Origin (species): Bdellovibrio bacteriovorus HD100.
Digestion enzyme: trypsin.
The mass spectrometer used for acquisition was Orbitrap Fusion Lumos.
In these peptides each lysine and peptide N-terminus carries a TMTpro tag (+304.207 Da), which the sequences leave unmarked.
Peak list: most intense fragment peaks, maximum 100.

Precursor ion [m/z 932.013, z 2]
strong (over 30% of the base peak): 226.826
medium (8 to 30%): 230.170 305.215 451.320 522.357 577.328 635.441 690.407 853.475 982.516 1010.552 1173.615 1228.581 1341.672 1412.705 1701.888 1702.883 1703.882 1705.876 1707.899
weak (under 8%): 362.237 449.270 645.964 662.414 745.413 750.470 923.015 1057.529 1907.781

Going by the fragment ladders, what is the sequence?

The precursor sits at m/z 932.013 with charge 2+, so the neutral mass is 1862.011 Da.

y ladder, read from the C-terminal end, beginning with water plus a proton (19.018):
y1 451.320: +432.302 = K(+304.21)
y2 522.357: +71.037 = A
y3 635.441: +113.084 = L/I
y4 750.470: +115.029 = D
y6 1010.552: +260.082 = possibly E + M (order not shown)
y7 1173.615: +163.063 = Y
MH+ - last y ion: 689.40 = an unassigned stretch

b ladder, starting at 1.007 for a proton, read from the N-terminus:
b1 362.237: +361.230 = G with the terminal +304.21
b2 449.270: +87.033 = S
b3 577.328: +128.058 = Q
b4 690.407: +113.079 = L/I
b5 853.475: +163.068 = Y
b6 982.516: +129.041 = E
b8 1228.581: +246.065 = possibly D + M (order not shown)
b9 1341.672: +113.091 = L/I
b10 1412.705: +71.033 = A
Taking water and the last b ion from MH+ leaves 432.30 = K(+304.21)

Given the precursor mass, the b ion at 982.516 and the y ion at 750.470 break bonds that are 131.04 apart: M

Matched peptide: GSQIYEMDLAK. Calculated mass: 1862.010 Da. The steps do not tell L from I, so the letters chosen there are not shown by the ladders.

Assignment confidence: firm, 99%
Peak annotations: 305.215 (intact tag), 362.237 (b(1)+), 449.270 (b(2)+), 451.320 (y(1)+), 522.357 (y(2)+), 577.328 (b(3)+), 635.441 (y(3)+), 662.414 (a(4)+), 690.407 (b(4)+), 750.470 (y(4)+), 853.475 (b(5)+), 923.015 (precursor-H2O++), 982.516 (b(6)+), 1010.552 (y(6)+), 1173.615 (y(7)+), 1228.581 (b(8)+), 1341.672 (b(9)+), 1412.705 (b(10)+)